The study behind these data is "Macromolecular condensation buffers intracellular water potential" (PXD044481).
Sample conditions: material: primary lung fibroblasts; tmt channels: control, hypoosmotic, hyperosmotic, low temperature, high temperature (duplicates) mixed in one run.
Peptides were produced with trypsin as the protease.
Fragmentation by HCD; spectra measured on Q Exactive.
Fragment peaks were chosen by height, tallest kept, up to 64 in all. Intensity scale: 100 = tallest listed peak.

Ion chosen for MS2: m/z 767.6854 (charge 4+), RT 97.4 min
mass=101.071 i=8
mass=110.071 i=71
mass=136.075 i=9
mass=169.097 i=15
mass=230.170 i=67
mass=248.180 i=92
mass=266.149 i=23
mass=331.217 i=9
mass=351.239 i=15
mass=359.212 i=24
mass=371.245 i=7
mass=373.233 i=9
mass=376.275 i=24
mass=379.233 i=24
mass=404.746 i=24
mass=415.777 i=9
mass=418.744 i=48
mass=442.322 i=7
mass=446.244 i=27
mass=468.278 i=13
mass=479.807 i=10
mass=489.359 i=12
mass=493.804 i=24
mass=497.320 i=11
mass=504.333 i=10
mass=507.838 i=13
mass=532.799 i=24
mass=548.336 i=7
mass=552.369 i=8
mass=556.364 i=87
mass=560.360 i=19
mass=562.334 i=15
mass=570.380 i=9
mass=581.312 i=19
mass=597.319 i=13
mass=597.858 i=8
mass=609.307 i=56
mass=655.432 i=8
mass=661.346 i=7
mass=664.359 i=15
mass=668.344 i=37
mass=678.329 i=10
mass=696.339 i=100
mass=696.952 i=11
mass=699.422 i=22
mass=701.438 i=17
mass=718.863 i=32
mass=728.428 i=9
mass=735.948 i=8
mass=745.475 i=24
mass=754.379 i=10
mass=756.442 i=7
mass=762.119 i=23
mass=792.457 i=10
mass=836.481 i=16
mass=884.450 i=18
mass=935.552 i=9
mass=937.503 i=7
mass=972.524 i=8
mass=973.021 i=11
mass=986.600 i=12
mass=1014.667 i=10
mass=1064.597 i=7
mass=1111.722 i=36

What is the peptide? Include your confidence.
1. [+229.1629]-LVQEHVEEQDAAPPALPPK[+229.1629]PSK[+229.1629] (highly likely, 90%)

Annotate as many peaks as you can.
556.364 -> y_6 2+; 110.071 -> imm. H; 230.170 -> cleaved tag; 418.744 -> b_5 2+; 1111.722 -> y_6; 718.863 -> b_10 2+; 745.475 -> y_10 2+; 376.275 -> y_1; 379.233 -> internal PPAL; 532.799 -> b_7 2+; 266.149 -> internal APP; 699.422 -> b_4; 560.360 -> y_3; 836.481 -> b_5; 597.319 -> b_8 2+; 468.278 -> b_6 2+; 507.838 -> y_5 2+; 497.320 -> y_10 3+; 696.952 -> y_9 2+; 1014.667 -> y_5; 754.379 -> b_11 2+; 570.380 -> b_3; 935.552 -> b_6; 552.369 -> b_3-H2O; 101.071 -> imm. Q; 1064.597 -> b_7; 442.322 -> b_2; 371.245 -> y_6 3+; 661.346 -> b_9 2+